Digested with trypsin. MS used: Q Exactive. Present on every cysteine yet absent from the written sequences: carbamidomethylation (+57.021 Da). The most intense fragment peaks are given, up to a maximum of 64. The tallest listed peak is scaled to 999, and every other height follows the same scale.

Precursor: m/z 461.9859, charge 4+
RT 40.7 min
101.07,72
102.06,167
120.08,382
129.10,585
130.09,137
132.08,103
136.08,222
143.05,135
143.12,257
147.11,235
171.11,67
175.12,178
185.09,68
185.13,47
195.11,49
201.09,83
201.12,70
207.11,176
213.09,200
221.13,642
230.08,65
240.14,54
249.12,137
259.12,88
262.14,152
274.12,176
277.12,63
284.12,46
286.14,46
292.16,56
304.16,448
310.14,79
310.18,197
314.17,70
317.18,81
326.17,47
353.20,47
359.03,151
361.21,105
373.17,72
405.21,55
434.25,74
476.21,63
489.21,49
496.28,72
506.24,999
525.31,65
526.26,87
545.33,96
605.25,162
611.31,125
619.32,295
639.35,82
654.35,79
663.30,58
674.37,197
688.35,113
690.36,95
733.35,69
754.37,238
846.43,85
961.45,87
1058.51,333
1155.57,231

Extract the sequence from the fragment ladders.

In neutral form, the 4+ precursor at m/z 461.9859 has a mass of 1843.914 Da.

y ladder from the C-terminus, baseline water + proton = 19.018:
y1 175.12: +156.10 = R
y2 304.16: +129.04 = E
y4 476.21: +172.05 = maybe D + G; order not shown
y5 605.25: +129.04 = E
y6 733.35: +128.10 = K
y7 846.43: +113.08 = L/I
y8 961.45: +115.02 = D
y9 1058.51: +97.06 = P
y10 1155.57: +97.06 = P
Difference between MH+ and the last y ion: 689.35 = a gap (residues unknown)

b ladder, starting at 1.007 for a proton, read from the N-terminus:
b 506.24: +505.23 = a gap (residues unknown)
b 619.32: +113.08 = L/I
b 690.36: +71.04 = A

These singly charged ions give only part of the sequence: [505.23]LAPPDLKE[172.05]ER. L = Leu or Ile.

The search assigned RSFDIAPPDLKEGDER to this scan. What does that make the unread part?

RSFD accounts for the 505.23 gap (calc. 505.228).
GD accounts for the 172.05 gap (calc. 172.048).
Whole peptide: calculated 1843.906 Da, measured 1843.914.

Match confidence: near certain, 99%
Annotated peaks:
175.12  y_1
304.16  y_2
476.21  y_4
605.25  y_5
733.35  y_6
846.43  y_7
961.45  y_8
1058.51  y_9
1155.57  y_10
506.24  b_4
619.32  b_5
690.36  b_6
489.21  b_4-17
310.14  int. PPD
326.17  int. PDL
102.06  immonium E
120.08  immonium F